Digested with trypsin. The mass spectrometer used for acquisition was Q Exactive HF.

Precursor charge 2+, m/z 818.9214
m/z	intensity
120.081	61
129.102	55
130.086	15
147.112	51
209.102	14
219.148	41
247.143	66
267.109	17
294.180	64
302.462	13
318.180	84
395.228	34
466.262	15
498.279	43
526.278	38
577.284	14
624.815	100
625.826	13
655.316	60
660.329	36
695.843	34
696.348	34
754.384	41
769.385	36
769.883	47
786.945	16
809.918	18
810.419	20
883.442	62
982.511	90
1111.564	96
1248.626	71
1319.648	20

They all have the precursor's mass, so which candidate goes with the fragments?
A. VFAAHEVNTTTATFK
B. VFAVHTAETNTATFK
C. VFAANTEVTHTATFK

VFAAHEVNTTTATFK, option A.

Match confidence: 99%
Marked peaks:
147.112,y1
294.180,y2
395.228,y3
466.262,y4
883.442,y8
982.511,y9
1111.564,y10
1248.626,y11
624.815,y11 2+
1319.648,y12
660.329,y12 2+
695.843,y13 2+
769.385,y14 2+
247.143,b2
318.180,b3
526.278,b5
655.316,b6
754.384,b7
129.102,y1-H2O
130.086,y1-NH3
577.284,b11-H2O 2+
219.148,a2
498.279,a5
809.918,parent-H2O 2+
810.419,parent-NH3 2+
209.102,int. AH
267.109,int. HE
120.081,F immonium
696.348,y13 2+ isotope
769.883,y14 2+ isotope